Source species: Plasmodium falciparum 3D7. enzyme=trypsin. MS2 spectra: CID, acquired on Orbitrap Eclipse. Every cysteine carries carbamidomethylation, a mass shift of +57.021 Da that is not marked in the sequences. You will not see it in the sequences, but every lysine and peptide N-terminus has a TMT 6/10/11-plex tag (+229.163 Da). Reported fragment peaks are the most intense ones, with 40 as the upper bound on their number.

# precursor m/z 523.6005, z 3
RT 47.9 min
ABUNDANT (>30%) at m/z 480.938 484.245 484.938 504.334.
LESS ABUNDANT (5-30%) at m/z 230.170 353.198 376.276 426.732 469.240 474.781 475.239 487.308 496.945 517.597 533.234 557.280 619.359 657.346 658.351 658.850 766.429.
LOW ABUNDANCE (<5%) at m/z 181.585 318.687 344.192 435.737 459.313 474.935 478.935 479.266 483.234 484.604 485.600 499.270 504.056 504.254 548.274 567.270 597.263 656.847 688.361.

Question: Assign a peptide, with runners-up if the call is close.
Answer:
#1 RYSS(ph)FDQK (0.90)
#2 RYS(ph)SFDQK (0.05)

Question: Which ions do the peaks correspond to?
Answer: b6-98^2 at 484.25; y2 at 504.33; b4-98^2 at 353.20; b6^2 at 533.23; y1 at 376.28; b5-98^2 at 426.73; y4 at 766.43; p-18^3 at 517.60; tag ion at 230.17; y3 at 619.36; y2-17 at 487.31; b7^2 at 597.26; b7-98^2 at 548.27; b3^2 at 318.69

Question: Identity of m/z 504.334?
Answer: m/z 504.334 is due to y2, that is, the last 2 residues (QK), charge 1+.

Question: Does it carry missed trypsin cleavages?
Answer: 1, namely after R1.

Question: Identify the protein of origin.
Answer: Uncharacterized protein (PF3D7_0307700, O97255), residues 707 to 714.

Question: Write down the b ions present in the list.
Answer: b3, b6 and b7.